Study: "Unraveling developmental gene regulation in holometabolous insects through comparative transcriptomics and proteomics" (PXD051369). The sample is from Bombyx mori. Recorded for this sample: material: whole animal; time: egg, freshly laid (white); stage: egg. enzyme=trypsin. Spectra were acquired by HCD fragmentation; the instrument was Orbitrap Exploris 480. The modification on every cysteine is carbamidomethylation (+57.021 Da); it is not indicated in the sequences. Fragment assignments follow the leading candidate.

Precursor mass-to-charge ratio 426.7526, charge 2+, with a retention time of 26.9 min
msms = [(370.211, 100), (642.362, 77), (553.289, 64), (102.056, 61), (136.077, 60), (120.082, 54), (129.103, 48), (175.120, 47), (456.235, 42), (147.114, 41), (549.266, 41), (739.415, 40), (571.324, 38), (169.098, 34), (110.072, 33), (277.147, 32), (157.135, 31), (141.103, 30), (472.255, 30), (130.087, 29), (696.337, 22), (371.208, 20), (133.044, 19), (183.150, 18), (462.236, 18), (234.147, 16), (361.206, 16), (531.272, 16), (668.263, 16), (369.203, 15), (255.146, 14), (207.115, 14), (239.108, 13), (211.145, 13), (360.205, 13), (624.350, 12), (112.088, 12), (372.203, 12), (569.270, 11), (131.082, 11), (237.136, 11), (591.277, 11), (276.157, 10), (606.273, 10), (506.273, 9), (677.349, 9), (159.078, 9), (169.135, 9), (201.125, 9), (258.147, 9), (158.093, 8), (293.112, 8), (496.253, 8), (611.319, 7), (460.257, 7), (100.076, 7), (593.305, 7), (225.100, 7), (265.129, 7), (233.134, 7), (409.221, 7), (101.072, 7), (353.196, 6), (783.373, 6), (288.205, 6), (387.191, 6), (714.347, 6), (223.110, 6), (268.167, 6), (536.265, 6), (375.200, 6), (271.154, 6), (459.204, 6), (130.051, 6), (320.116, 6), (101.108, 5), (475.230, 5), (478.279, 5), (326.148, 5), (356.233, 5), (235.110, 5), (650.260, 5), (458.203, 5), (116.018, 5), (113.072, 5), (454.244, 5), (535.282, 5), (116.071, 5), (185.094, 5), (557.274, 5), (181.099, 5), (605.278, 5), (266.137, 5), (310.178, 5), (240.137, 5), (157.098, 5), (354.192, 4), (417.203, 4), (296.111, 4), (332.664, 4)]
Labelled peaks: immonium K = 101.108 | immonium H = 110.072 | y1-H2O = 129.103 | y1-NH3 = 130.087 | y1 = 147.114 | a2 = 183.150 | b2 = 211.145 | y2 = 234.147 | internal-PAV = 268.167 | internal-THS = 326.148 | y3-H2O = 353.196 | y7-H2O 2+ = 361.206 | y7 2+ = 370.211 | y3 = 371.208 | internal-AVTH = 409.221 | y4-H2O = 454.244 | y4 = 472.255 | internal-PAVTH = 506.273 | y5 = 571.324 | internal-PAVTHS = 593.305 | y6-H2O = 624.350 | y6 = 642.362 | y7 = 739.415
What it could be:
#1 LPAVTHSK, probability 99%
Precursor error: +4.9 ppm | Intensity explained: 36%